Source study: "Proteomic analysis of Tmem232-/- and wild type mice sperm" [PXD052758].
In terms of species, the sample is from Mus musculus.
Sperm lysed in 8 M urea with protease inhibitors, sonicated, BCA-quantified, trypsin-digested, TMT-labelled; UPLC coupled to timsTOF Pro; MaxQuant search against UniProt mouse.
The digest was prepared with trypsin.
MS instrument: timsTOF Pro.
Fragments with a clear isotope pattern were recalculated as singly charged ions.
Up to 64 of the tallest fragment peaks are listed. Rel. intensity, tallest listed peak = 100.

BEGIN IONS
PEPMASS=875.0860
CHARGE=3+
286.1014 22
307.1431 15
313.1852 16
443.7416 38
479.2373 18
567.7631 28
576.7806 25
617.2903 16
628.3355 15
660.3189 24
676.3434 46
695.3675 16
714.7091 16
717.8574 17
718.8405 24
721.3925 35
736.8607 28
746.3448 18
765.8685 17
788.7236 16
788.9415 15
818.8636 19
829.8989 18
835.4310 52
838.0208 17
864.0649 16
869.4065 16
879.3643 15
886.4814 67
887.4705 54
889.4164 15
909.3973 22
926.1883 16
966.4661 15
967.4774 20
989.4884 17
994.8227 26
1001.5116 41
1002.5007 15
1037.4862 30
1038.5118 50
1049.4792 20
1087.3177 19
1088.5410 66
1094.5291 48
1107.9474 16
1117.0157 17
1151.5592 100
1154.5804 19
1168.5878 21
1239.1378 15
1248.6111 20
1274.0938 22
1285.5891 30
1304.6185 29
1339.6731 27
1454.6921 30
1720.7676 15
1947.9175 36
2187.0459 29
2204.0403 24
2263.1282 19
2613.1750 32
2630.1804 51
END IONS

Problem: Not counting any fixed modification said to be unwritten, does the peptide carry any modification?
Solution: Yes: carbamidomethylation on C23.

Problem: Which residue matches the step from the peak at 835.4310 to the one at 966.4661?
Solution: The interval measures 131.0351 and matches methionine (M), residue mass 131.0405.

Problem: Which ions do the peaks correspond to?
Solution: 1151.5592 -> b11, 886.4814 -> y7, 1088.5410 -> y9, 835.4310 -> b7, 1094.5291 -> b10, 676.3434 -> y5, 1001.5116 -> y8, 443.7416 -> y7++, 1947.9175 -> b19, 721.3925 -> b6, 1454.6921 -> y13-H2O, 1304.6185 -> y11, 2187.0459 -> b21-NH3, 567.7631 -> b11-NH3++, 736.8607 -> y13++, 2204.0403 -> b21, 660.3189 -> b13++, 909.3973 -> b18-NH3++, 1248.6111 -> b12, 869.4065 -> b17++, 1720.7676 -> b17-NH3, 307.1431 -> y2, 966.4661 -> b8

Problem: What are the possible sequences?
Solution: DIIEHLNMAGGPADTSDPLQQIC[+57.0215]K, 99%

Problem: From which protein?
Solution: Nuclear pore glycoprotein p62 (Nup62, Q63850), residues 457 to 480.

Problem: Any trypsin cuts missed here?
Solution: Zero missed sites.

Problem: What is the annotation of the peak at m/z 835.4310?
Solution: The ion b7 accounts for m/z 835.4310: the first 7 residues (DIIEHLN), charge 1+.